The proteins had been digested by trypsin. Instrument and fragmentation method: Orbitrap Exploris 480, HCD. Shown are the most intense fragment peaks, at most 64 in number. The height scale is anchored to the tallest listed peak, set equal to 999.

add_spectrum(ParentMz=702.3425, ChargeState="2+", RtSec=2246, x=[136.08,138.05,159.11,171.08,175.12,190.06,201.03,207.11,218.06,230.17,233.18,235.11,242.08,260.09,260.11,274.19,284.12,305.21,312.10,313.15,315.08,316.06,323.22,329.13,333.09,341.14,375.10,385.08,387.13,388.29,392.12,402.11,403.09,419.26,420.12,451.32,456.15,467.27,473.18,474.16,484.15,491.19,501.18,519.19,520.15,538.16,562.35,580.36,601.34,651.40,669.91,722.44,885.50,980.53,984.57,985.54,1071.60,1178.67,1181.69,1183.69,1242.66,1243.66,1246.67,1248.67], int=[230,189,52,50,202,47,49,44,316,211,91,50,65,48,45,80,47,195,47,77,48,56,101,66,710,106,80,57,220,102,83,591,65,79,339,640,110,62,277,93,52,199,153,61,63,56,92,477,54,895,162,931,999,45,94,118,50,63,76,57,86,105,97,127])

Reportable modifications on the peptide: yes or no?
Yes. Mods: carbamidomethylation on C1 and a TMTpro tag on K10.

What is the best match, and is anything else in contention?
* C(+57.02)GDSVYAAEK(+304.21): 99%

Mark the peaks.
451.32 [y1], 580.36 [y2], 651.40 [y3], 722.44 [y4], 885.50 [y5], 984.57 [y6], 1071.60 [y7], 218.06 [b2], 333.09 [b3], 420.12 [b4], 519.19 [b5], 562.35 [y2-H2O], 315.08 [b3-H2O], 402.11 [b4-H2O], 501.18 [b5-H2O], 190.06 [a2], 392.12 [a4], 491.19 [a5], 207.11 [int. YA-CO], 235.11 [int. YA], 242.08 [int. GDS-H2O], 260.09 [int. GDS], 136.08 [imm Y], 305.21 [cleaved tag]

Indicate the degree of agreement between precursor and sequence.
Computed m/z 702.3434, giving -1.3 ppm error.

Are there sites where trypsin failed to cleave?
None were missed.